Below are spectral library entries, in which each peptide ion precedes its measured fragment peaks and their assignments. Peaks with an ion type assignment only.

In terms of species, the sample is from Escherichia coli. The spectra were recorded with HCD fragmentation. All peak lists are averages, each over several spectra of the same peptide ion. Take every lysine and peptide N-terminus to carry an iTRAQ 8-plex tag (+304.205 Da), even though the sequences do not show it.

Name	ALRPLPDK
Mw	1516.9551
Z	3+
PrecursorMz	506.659
Peak m/z;Relative intensity;ion
305.211;33;intact tag
323.221;59;b(3)^2+
332.202;25;y(3)^2+
363.234;25;b(4)-NH3^2+
376.248;100;b(1)
428.291;21;b(5)^2+
451.317;78;y(1)
452.328;12;y(1) 13C
489.333;26;b(2)
534.330;68;b(7)^2+
566.345;21;y(2)
628.409;68;b(3)-NH3
663.398;69;y(3)
838.542;13;b(5)-NH3
873.537;20;y(5)
1067.655;33;b(7)
Chance of being right: 0.99

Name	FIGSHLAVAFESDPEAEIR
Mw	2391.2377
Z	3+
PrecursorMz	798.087
Peak m/z;Relative intensity;ion
102.056;7;immonium E
110.072;100;immonium H
175.120;19;y(1)
227.104;6;internal PE
288.205;16;y(2)
305.211;14;intact tag
414.738;12;b(5)-H2O^2+
423.744;68;b(5)^2+
427.185;5;internal PEAE
452.277;11;b(1)
480.286;35;b(6)^2+
488.285;8;y(4)
515.805;44;b(7)^2+
622.386;6;b(3)
691.410;12;b(4)-H2O
709.421;24;b(4)
714.383;63;y(6)
846.484;11;b(5)
916.430;7;y(8)
1045.487;6;y(9)
1192.559;10;y(10)
1263.595;15;y(11)
1362.656;7;y(12)
1433.696;7;y(13)
Chance of being right: 0.99

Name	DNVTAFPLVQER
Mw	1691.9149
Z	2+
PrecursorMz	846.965
Peak m/z;Relative intensity;ion
158.093;14;y(1)-NH3
175.120;82;y(1)
305.211;23;intact tag
420.238;100;b(1)
436.233;6;y(7)-NH3^2+
506.287;8;a(2)
534.282;51;b(2)
535.278;8;b(2) 13C
605.358;22;a(3)
633.351;30;b(3)
734.393;18;b(4)
741.431;42;y(6)
787.421;6;b(5)-H2O
805.433;35;b(5)
838.453;20;p-NH3^2+
838.952;23;p-NH3^2+ 13C
888.494;21;y(7)
924.518;8;a(6)
952.507;38;b(6)
959.536;15;y(8)
1060.580;42;y(9)
1159.633;19;y(10)
1273.696;54;y(11)
Chance of being right: 0.99

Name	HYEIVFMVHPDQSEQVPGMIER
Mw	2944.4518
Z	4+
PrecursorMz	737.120
Peak m/z;Relative intensity;ion
101.072;29;immonium Q
102.056;12;immonium E
104.054;13;immonium M
110.072;96;immonium H
127.087;8;internal PG-CO
136.077;42;immonium Y
155.082;21;internal PG
175.120;36;y(1)
213.088;8;internal PD
221.639;19;b(1)^2+
235.120;5;internal HP
286.123;13;internal PGM
293.115;7;internal YE
303.171;13;b(2)^2+
304.164;5;y(2)
305.211;13;intact tag
341.147;9;internal PDQ
351.686;23;y(6)^2+
367.693;46;b(3)^2+
414.276;10;a(1)
424.236;21;b(4)^2+
442.271;36;b(1)
473.771;11;b(5)^2+
547.303;8;b(6)^2+
548.293;6;y(4)
557.223;5;internal PDQSE
685.344;5;y(6)-NH3
702.365;100;y(6)
734.379;13;b(3)
801.434;8;y(7)
847.465;8;b(4)
946.534;8;b(5)
1009.002;7;b(14)^2+
1093.603;7;b(6)
1224.640;6;b(7)
1323.713;9;b(8)
1485.710;10;y(13)
Chance of being right: 0.99

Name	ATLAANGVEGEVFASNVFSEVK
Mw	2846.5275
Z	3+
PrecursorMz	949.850
Peak m/z;Relative intensity;ion
102.056;12;immonium E
298.105;13;internal EGE-H2O
305.211;20;intact tag
316.114;11;internal EGE
376.249;12;b(1)
451.318;100;y(1)
550.386;44;y(2)
590.383;16;b(3)
661.419;27;b(4)
679.435;20;y(3)
732.459;15;b(5)
766.464;21;y(4)
846.497;13;b(6)
903.525;24;b(7)
913.533;32;y(5)
1002.593;24;b(8)
1131.634;11;b(9)
1317.703;21;b(11)
1416.778;10;b(12)
1417.781;11;b(12) 13C
Chance of being right: 0.99